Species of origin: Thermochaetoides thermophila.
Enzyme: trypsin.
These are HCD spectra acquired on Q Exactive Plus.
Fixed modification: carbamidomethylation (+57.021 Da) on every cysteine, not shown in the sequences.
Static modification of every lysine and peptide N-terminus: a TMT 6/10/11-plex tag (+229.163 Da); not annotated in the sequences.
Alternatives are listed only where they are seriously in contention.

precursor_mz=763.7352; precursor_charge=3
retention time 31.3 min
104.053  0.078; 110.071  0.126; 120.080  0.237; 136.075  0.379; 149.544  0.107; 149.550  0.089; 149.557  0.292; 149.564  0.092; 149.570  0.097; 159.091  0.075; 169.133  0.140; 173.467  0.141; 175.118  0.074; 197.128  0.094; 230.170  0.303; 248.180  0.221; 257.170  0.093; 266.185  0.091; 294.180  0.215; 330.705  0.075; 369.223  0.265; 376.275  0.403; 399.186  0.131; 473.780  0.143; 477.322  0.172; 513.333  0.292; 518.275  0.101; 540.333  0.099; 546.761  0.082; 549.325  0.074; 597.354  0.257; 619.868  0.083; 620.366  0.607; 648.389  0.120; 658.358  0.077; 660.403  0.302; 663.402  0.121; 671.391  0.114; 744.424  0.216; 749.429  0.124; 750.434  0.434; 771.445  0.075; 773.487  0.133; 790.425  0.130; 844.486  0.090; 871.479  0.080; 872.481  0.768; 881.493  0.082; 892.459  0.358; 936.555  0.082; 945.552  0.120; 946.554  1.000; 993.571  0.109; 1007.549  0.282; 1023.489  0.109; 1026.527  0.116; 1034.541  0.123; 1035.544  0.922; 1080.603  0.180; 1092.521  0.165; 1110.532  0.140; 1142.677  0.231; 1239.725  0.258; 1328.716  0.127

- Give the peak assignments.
  376.28 y1 +K | 513.33 y2 +H | 257.17 y2^2+ | 660.40 y3 +F | 330.71 y3^2+ | 773.49 y4 +I | 936.56 y5 +Y | 993.57 y6 +G | 1080.60 y7 +S | 549.33 b3 +TFA | 648.39 b4 +V | 892.46 b6 +DE | 1110.53 b8 +MS | 1092.52 b8-H2O | 104.05 M immonium | 110.07 H immonium | 120.08 F immonium | 136.08 Y immonium | 230.17 cleaved tag

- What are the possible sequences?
  TFAVDEMSVSGYIFHK
Posterior probability: 99%

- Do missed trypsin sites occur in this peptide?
  Zero.

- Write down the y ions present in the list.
  y1, y2, y3, y4, y5, y6 and y7.

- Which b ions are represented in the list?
  b3, b4, b6 and b8.

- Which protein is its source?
  Eliminates the production of nonsense-containing-like protein (CTHT_0062910, G0SE91, Chaetomium thermophilum), residues 415 to 430.